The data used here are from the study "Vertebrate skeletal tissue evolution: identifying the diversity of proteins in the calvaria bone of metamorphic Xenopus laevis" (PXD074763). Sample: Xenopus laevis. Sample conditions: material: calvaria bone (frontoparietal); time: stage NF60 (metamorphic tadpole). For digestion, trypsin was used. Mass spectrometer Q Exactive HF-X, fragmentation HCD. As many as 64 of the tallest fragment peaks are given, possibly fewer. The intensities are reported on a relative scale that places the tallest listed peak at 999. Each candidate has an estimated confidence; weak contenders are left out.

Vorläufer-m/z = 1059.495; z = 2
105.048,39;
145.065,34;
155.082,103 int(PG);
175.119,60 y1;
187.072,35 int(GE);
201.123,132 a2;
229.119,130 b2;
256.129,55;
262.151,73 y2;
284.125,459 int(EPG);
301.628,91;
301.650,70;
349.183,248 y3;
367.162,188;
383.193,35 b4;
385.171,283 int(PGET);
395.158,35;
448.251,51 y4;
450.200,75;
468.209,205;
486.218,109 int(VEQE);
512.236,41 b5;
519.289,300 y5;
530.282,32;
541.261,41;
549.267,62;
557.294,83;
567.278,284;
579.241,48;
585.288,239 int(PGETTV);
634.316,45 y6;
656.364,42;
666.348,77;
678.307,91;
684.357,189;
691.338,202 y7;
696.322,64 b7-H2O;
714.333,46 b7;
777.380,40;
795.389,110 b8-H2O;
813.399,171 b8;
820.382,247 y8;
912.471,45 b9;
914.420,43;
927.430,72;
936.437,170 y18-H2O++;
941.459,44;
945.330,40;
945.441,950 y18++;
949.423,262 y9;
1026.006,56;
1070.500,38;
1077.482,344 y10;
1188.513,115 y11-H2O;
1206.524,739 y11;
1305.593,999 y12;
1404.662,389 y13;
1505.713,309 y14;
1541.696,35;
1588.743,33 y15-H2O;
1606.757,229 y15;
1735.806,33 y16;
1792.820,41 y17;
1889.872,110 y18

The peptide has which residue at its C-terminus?
That is arginine (R).

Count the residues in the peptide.
Length: 20 residues.

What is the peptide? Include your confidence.
- VEPGETTVVEQEEGDAVSSR | very strong

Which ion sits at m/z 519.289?
The peak at m/z 519.289 belongs to y5, i.e. the last 5 residues (AVSSR), charge 1+.

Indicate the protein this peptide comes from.
F5/8 type C domain-containing protein (aebp1.L, A0A974HU55), residues 54 to 73.